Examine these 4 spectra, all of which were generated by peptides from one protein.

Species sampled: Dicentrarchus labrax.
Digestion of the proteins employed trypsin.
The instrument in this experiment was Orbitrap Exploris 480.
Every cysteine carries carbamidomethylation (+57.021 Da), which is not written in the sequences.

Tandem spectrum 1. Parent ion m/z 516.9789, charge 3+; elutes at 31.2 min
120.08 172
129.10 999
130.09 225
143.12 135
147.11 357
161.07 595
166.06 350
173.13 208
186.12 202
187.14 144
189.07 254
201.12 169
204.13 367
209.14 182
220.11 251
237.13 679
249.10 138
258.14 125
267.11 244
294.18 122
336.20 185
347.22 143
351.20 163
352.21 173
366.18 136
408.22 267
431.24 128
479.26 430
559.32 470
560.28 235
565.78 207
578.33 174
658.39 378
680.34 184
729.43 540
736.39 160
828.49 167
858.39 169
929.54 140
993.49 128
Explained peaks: y1 147.11, y5 559.32, y6 658.39, y7 729.43, y8 828.49, y9 929.54, b2 237.13, b3 336.20, y1-H2O 129.10, y1-NH3 130.09, y2-NH3 258.14, b7-H2O^2 352.21, a2 209.14
Suggested sequence: VHVGKVTVAVGNIQK
Certainty: 0.99
Runners-up: nothing close
Apparently also in the isolation window: GMVEHEQGTVAGFGK, 3+, precursor 516.25. Ions: b2 189.07, y2 204.13, y3 351.20, y4 408.22, y5 479.26, y6 578.33, y8 736.39

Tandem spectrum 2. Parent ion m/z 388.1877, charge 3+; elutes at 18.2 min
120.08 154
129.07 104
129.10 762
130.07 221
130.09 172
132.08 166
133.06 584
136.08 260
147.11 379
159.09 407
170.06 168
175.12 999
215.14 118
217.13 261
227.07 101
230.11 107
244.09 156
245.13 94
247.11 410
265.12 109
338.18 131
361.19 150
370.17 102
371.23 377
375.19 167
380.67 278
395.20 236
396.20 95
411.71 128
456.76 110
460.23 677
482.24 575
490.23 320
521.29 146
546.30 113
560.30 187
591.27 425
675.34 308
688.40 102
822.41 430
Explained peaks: y1 147.11, y4 546.30, y5 675.34, y6 822.41, y6^2 411.71, y7^2 460.23, b2 244.09, y1-H2O 129.10, y1-NH3 130.09, b2-NH3 227.07, imm. F 120.08
Suggested sequence: DQPFENREK
Certainty: 0.99
Runners-up: nothing close

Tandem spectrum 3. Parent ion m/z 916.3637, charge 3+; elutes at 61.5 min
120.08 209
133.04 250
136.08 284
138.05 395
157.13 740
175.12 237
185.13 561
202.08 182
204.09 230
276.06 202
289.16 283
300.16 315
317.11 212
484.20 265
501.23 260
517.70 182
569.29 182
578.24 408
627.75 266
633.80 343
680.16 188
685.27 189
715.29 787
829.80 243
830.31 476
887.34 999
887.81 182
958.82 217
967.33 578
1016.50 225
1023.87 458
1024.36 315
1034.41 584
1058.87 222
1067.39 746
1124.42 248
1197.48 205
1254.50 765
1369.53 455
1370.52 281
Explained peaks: y1 175.12, y2 289.16, y4 578.24, y5 715.29, y6 830.31, y7 887.34, y8 1034.41, y8^2 517.70, y9 1197.48, y10 1254.50, y10^2 627.75, y11 1369.53, y11^2 685.27, y13^2 829.80, y15^2 967.33, y16^2 1023.87, y17^2 1067.39, b2 185.13, b3 300.16, b5 501.23, y15-NH3^2 958.82, y17-NH3^2 1058.87, b5-NH3 484.20, a2 157.13, int SN 202.08, int CD 276.06, int DSN 317.11, imm. F 120.08, imm. C(cam) 133.04, imm. Y 136.08
Suggested sequence: LADSNLSLCDCEDGYFGDHCENR
Certainty: 0.99
Runners-up: nothing close

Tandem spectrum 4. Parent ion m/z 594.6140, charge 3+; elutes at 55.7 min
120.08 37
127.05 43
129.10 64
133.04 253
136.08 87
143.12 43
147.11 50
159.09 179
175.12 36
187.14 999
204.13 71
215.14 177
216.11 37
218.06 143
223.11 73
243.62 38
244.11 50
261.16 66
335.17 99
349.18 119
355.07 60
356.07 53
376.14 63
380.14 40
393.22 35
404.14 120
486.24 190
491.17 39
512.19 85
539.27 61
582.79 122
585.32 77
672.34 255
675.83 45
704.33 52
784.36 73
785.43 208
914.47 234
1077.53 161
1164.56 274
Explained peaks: y1 175.12, y3 349.18, y4 486.24, y4^2 243.62, y5 585.32, y6 672.34, y7 785.43, y7^2 393.22, y8 914.47, y9 1077.53, y9^2 539.27, y10 1164.56, y10^2 582.79, y11^2 675.83, y12^2 704.33, y13^2 784.36, b2 215.14, a2 187.14, int GW-CO 216.11, int CG 218.06, int GW 244.11, int CGW 404.14, int CGWS 491.17, imm. C(cam) 133.04, imm. Y 136.08, imm. W 159.09
Suggested sequence: TLCGWSYELSVHSSR
Certainty: 0.99
Runners-up: nothing close

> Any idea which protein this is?
EGF-like domain-containing protein (LOC127374539, A0A8C4H5Z3).

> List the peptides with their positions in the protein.
DQPFENREK (43-51), VHVGKVTVAVGNIQK (350-364), TLCGWSYELSVHSSR (441-455), LADSNLSLCDCEDGYFGDHCENR (474-496).

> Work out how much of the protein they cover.
62/540 residues (11%).